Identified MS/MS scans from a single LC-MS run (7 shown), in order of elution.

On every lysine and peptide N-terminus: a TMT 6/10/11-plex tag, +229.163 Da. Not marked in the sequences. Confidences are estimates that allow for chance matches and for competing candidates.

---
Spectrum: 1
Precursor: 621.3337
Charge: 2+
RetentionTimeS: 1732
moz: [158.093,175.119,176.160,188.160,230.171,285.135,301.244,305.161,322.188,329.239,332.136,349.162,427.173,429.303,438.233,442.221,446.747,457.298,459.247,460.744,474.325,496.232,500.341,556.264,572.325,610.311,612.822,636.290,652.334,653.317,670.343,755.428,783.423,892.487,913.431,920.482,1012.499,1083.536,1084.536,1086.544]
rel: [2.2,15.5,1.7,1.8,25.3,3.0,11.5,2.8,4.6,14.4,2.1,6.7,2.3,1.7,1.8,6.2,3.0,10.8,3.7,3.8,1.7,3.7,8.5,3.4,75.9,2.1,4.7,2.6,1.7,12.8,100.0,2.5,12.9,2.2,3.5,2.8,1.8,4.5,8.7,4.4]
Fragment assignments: 158.093 = y1-NH3, 175.119 = y1, 230.171 = whole tag, 285.135 = internal-HF, 301.244 = a1, 305.161 = y2-NH3, 322.188 = y2, 329.239 = b1, 349.162 = internal-PNH, 429.303 = a2, 442.221 = y3-NH3, 457.298 = b2, 459.247 = y3, 460.744 = b6²⁺, 496.232 = internal-PNHF, 556.264 = y4-NH3, 572.325 = b3, 612.822 = precursor-NH3²⁺, 653.317 = y5-NH3, 670.343 = y5, 755.428 = a5, 783.423 = b5, 892.487 = a6, 913.431 = y7, 920.482 = b6
Sequences that fit: {"VQDPNHFR": "almost certain"}
Explained intensity: 87%; Bonds covered: 6 of 7; Protein: glycerol kinase (Gk2, Q961K9)

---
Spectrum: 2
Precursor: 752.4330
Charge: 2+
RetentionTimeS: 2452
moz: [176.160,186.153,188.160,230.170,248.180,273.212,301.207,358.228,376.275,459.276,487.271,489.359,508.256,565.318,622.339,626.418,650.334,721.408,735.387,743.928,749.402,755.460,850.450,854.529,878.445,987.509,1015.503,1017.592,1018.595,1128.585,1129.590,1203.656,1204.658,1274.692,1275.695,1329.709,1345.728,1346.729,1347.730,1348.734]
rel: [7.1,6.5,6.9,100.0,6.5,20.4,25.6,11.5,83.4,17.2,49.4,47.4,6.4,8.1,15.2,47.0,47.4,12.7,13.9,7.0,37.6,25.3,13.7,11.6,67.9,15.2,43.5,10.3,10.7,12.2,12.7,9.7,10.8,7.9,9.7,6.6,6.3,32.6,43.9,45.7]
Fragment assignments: 230.170 = whole tag, 273.212 = a1, 301.207 = b1, 358.228 = b2, 376.275 = y1, 459.276 = a3, 487.271 = b3, 489.359 = y2, 508.256 = b7²⁺, 622.339 = a4, 626.418 = y3, 650.334 = b4, 721.408 = a5, 749.402 = b5, 755.460 = y4, 850.450 = a6, 854.529 = y5, 878.445 = b6, 987.509 = a7, 1015.503 = b7, 1017.592 = y6, 1018.595 = y6 isotope, 1128.585 = b8, 1129.590 = b8 isotope, 1203.656 = y8, 1204.658 = y8 isotope
Sequences that fit: {"AGEYVEHIK": "almost certain"}
Explained intensity: 79%; Bonds covered: 8 of 8; Protein: Maltase A1 (Mal-A1, P07190)

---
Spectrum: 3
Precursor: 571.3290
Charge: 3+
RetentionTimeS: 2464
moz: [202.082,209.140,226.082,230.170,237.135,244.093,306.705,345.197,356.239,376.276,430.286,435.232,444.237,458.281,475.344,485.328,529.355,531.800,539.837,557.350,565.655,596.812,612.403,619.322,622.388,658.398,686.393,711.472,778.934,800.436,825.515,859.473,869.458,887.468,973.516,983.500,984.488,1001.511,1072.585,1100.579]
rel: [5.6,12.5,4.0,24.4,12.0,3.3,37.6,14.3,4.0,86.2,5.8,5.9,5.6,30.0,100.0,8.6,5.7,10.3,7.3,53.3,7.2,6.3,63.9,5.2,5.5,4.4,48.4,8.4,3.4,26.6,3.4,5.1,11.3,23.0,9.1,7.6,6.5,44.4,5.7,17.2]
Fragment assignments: 202.082 = internal-NS, 209.140 = internal-VH-CO, 226.082 = internal-EN-H2O, 230.170 = whole tag, 237.135 = internal-VH, 244.093 = internal-EN, 306.705 = y3²⁺, 345.197 = b1, 356.239 = y4²⁺, 376.276 = y1, 430.286 = a2, 458.281 = b2, 475.344 = y2, 529.355 = a3, 557.350 = b3, 565.655 = precursor-NH3³⁺, 612.403 = y3, 619.322 = b9²⁺, 658.398 = a4, 686.393 = b4, 711.472 = y4, 800.436 = b5, 825.515 = y5, 859.473 = a6, 869.458 = b6-H2O, 887.468 = b6, 973.516 = a7, 983.500 = b7-H2O, 984.488 = b7-NH3, 1001.511 = b7, 1072.585 = a8, 1100.579 = b8
Sequences that fit: {"DLVENSNVHVK": "almost certain"}
Explained intensity: 93%; Bonds covered: 10 of 10

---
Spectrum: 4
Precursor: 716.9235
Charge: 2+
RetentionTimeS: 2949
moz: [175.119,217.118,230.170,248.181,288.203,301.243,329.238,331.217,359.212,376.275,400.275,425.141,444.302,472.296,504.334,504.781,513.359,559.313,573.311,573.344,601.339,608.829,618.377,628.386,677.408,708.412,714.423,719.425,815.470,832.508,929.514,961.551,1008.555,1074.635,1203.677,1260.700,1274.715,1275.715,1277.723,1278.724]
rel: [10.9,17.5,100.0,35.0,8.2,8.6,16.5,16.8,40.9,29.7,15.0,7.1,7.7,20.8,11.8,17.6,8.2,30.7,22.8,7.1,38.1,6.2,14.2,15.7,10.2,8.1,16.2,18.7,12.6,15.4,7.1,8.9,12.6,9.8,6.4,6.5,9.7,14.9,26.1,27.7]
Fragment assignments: 230.170 = whole tag, 331.217 = a1, 359.212 = b1, 376.275 = y1, 444.302 = a2, 472.296 = b2, 504.334 = y2, 573.344 = a3, 601.339 = b3, 618.377 = y3, 708.412 = precursor-NH3²⁺, 714.423 = b4, 719.425 = y4, 815.470 = b5, 832.508 = y5, 929.514 = b6, 961.551 = y6, 1074.635 = y7
Sequences that fit: {"ELELTNQK": "almost certain"}
Explained intensity: 53%; Bonds covered: 7 of 7

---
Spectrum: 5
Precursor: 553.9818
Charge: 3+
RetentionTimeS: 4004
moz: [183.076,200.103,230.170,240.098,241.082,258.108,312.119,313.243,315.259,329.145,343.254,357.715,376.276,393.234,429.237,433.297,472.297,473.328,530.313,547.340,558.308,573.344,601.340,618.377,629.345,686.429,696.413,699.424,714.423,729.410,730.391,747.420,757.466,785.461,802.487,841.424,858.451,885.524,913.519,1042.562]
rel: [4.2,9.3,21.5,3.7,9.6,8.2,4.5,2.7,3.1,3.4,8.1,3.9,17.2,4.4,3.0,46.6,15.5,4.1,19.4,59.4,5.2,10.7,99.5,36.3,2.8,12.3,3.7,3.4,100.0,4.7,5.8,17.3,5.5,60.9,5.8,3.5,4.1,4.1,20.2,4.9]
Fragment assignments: 200.103 = internal-AQ, 230.170 = whole tag, 240.098 = internal-QE-H2O, 258.108 = internal-QE, 315.259 = a1, 329.145 = internal-AQE, 343.254 = b1, 376.276 = y1, 429.237 = y6-H2O²⁺, 433.297 = y2, 472.297 = b2, 547.340 = y3, 573.344 = a3, 601.340 = b3, 618.377 = y4, 686.429 = a4, 696.413 = b4-H2O, 714.423 = b4, 729.410 = y5-H2O, 730.391 = y5-NH3, 747.420 = y5, 757.466 = a5, 785.461 = b5, 858.451 = y6-NH3, 885.524 = a6, 913.519 = b6, 1042.562 = b7
Sequences that fit: {"LEELAQEANGK": "almost certain"}
Explained intensity: 89%; Bonds covered: 10 of 10; Protein: UDP-N-acetylglucosamine diphosphorylase (mmy, Q8IGT8)

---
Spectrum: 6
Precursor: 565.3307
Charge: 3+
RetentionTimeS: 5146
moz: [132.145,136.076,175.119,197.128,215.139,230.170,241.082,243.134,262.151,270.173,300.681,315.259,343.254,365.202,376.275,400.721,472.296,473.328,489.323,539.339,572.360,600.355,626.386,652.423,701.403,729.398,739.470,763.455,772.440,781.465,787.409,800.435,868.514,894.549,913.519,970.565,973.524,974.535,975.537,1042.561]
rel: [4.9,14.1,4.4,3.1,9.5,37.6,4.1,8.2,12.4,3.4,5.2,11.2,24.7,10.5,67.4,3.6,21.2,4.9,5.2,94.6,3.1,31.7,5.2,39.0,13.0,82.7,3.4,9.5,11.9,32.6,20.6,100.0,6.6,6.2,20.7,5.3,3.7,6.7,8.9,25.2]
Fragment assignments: 136.076 = Y immonium, 215.139 = internal-IE-CO, 230.170 = whole tag, 243.134 = internal-IE, 270.173 = y2²⁺, 315.259 = a1, 343.254 = b1, 376.275 = y1, 472.296 = b2, 539.339 = y2, 572.360 = a3, 600.355 = b3, 652.423 = y3, 701.403 = a4, 729.398 = b4, 763.455 = y4-H2O, 772.440 = a5, 781.465 = y4, 800.435 = b5, 894.549 = y5, 913.519 = b6, 1042.561 = b7
Sequences that fit: {"LEQEAIELYK": "almost certain"}
Explained intensity: 85%; Bonds covered: 9 of 9; Protein: Protein Obscurin (Obsc, A8DYP0)

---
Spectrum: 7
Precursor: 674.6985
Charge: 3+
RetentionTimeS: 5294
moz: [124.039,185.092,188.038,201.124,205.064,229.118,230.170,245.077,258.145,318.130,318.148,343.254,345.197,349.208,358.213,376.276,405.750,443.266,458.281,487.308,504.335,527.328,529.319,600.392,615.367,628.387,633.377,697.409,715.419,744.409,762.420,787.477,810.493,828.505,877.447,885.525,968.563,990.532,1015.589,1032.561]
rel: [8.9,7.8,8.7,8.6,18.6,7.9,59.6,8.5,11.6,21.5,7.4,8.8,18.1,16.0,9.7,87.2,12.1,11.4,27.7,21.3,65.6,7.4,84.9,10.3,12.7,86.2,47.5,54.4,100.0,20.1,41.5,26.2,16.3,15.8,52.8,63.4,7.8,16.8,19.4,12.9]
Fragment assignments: 201.124 = internal-SL, 205.064 = internal-GM[Oxidation], 229.118 = internal-LD, 230.170 = whole tag, 245.077 = internal-DE, 258.145 = internal-AVS, 318.148 = internal-LGM[Oxidation], 345.197 = b1, 376.276 = y1, 458.281 = b2, 487.308 = y2-NH3, 504.335 = y2, 529.319 = b3, 600.392 = a4, 615.367 = y3-H2O, 628.387 = b4, 633.377 = y3, 697.409 = b5-H2O, 715.419 = b5, 744.409 = y4-H2O, 762.420 = y4, 810.493 = b6-H2O, 828.505 = b6, 877.447 = y5, 885.525 = b7, 968.563 = b8-CH4SO, 990.532 = y6, 1032.561 = b8
Sequences that fit: {"DLAVSLGM[Oxidation]LDEEQK": "almost certain"}
Explained intensity: 86%; Bonds covered: 13 of 13

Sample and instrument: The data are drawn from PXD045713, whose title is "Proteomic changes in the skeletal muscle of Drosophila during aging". The sample was obtained from Drosophila melanogaster. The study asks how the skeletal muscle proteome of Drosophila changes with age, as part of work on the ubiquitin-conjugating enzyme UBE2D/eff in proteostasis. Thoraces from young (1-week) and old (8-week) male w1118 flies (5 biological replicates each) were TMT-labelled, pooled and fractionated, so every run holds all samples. Conditions of this sample: run type: fraction series; strain: w1118; material: thorax (skeletal muscle), male; mixed conditions: age 1 week and 8 weeks; fraction: 12. Digestion: trypsin. The instrument was Orbitrap Fusion, and the fragmentation method was HCD.